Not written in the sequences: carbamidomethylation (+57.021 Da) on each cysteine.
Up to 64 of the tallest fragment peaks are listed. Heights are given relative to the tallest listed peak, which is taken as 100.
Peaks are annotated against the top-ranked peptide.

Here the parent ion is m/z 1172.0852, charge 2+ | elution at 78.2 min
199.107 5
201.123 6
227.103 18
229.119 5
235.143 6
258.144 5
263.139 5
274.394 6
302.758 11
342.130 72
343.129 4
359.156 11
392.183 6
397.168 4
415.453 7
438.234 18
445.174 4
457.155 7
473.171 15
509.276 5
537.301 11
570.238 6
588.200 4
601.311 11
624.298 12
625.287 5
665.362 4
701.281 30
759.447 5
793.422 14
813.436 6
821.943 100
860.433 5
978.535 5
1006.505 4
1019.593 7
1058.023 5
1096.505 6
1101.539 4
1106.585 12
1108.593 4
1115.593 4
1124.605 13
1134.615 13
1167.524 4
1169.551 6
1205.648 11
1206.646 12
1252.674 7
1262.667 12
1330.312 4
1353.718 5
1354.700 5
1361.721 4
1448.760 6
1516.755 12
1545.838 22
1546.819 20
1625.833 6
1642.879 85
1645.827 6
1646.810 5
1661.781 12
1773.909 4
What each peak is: y(3) +YQK (438.234), y(4) +V (537.301), y(5) +Q (665.362), y(6) +Q (793.422), y(8) +LL (1019.593), y(9) +D (1134.615), y(10) +Q (1262.667), y(11) +V (1361.721), y(12) +S (1448.760), y(13) +P (1545.838), y(14) +P (1642.879), y(14) 2+ (821.943), y(15) +M (1773.909), y(18) 2+ +PED (1058.023), b(2) +LD (229.119), b(5) +PED (570.238), b(6) +M (701.281), y(2)-NH3 (258.144), y(14)-NH3 (1625.833), y(14)-NH3 2+ (813.436), b(15)-NH3 (1661.781), a(2) (201.123), int(PE-CO) (199.107), int(PE) (227.103), int(VY-CO) (235.143), int(VY) (263.139), int(DPE) (342.130), int(DPED) (457.155), int(PEDM) (473.171), int(PPSVQD) (624.298)
Best hit: LDPEDMPPSVQDLLQQVYQK
Probability: 99%
Formula: C103H163N25O35S
Precursor mass error: +4.0 ppm
Taxon: Drosophila melanogaster
Measured neutral mass: 2342.156 Da

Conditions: The sample analysed here came from Drosophila melanogaster. The sample: material: flight muscle. Digested with trypsin. Instrument and fragmentation method: Q Exactive HF, HCD.